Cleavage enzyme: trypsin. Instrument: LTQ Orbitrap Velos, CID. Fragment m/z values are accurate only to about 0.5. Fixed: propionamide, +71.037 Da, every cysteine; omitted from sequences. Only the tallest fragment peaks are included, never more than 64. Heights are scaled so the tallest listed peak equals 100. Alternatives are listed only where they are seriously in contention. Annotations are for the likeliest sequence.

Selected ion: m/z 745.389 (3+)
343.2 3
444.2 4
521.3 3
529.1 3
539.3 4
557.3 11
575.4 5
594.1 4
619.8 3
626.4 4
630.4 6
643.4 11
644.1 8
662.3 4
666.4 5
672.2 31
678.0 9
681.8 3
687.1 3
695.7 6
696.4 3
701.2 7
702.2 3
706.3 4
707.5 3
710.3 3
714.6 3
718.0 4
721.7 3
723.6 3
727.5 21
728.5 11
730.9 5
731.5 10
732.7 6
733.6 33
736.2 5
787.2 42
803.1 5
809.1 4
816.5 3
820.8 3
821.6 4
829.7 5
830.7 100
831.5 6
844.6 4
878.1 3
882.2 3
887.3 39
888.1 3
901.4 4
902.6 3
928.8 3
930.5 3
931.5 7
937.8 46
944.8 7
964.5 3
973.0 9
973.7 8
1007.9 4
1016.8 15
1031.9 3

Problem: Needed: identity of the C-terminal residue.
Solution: Residue: lysine (K).

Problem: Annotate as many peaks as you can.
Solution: 630.4 (y6), 731.5 (y7), 844.6 (y8), 643.4 (y12++), 787.2 (y15++), 830.7 (y16++), 887.3 (y17++), 937.8 (y18++), 973.0 (y19++), 1016.8 (y20++), 678.0 (y20+++), 575.4 (b6), 662.3 (b7), 444.2 (b5-H2O), 557.3 (b6-H2O), 732.7 (y7 iso1)

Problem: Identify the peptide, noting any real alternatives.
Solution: DSSATISGDDVREGLTAVISLK
Match confidence: 0.99

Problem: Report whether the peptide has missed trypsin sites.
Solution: Total missed: 1 (after R12).

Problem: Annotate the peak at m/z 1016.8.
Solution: The m/z 1016.8 peak is y20++, meaning the last 20 residues (SATISGDDVREGLTAVISLK), charge 2+.